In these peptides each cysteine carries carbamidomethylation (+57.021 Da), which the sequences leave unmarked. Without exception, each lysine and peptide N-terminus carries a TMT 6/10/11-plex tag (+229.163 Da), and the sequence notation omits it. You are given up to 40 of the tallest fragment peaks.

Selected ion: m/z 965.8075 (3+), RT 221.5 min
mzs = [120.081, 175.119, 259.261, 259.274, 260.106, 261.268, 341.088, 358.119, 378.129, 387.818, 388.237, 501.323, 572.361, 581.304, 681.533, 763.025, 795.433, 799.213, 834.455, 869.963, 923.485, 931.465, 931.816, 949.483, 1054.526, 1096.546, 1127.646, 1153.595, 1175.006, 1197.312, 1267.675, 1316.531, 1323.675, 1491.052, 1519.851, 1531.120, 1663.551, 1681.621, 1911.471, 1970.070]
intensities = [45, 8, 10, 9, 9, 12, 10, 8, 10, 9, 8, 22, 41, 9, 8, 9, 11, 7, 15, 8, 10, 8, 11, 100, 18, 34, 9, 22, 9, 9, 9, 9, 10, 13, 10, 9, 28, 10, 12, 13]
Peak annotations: y(1) (175.119), y(5) (581.304), y(7) (795.433), y(8) (923.485), y(9) (1054.526), y(10) (1153.595), b(2) (388.237), b(3) (501.323), b(4) (572.361), b(6) (834.455), b(7) (949.483), b(8) (1096.546), b(10) (1323.675), b(7)-18 (931.465), internal CV (260.106), internal FDD (378.129), imm F (120.081)
Best candidate: GTIAFDDFVQCCVVMQTLTSAFR [very strong]
Mods: only the fixed ones
Precursor error: +1.3 ppm
Explained intensity: 61%
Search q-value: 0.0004
From protein: EF-hand domain-containing protein (MGAL_10B069027, A0A8B6C1I8)
Residues: 122-144
Taxon: Mytilus galloprovincialis
Residues whose order the peaks leave open: G1-T2, F5-D6, V9-Q10, C11-V13, T17-L18, T19-F22

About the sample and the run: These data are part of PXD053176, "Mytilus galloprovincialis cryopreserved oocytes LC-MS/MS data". organism=Mytilus galloprovincialis. Conditions of this sample: material: oocytes; multiplexed conditions: seawater control, DMSO 1.5 M, ethylene glycol 1.5 M, each cryoprotectant with flash freezing or monitored slow freezing; fraction: 8. Digestion was done with trypsin. The spectra were recorded on LTQ Orbitrap Elite.